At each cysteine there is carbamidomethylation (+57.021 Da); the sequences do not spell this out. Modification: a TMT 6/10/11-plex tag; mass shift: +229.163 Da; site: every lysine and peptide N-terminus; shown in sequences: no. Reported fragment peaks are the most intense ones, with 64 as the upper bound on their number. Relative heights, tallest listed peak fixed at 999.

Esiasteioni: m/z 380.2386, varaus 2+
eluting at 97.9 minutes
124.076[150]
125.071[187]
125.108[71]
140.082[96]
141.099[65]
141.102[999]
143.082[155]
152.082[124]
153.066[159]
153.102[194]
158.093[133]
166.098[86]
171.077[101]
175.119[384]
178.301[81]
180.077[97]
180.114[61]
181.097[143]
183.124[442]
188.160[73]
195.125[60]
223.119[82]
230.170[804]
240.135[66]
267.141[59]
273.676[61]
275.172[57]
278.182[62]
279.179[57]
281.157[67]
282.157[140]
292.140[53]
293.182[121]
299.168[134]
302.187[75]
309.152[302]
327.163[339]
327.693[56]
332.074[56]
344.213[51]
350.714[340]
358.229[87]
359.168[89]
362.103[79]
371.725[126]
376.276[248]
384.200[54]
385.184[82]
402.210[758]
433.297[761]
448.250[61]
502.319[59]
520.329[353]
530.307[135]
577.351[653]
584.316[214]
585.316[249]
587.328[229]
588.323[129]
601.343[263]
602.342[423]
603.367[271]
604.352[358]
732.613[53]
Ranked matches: unknown
Measured neutral mass: 758.463 Da

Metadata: Source organism: Mus musculus. The sample: material: spinal cord, Triton X-100 insoluble fraction; extract: 0.5% Triton X-100 insoluble fraction. Enzyme: trypsin. The instrument was Orbitrap Fusion Lumos.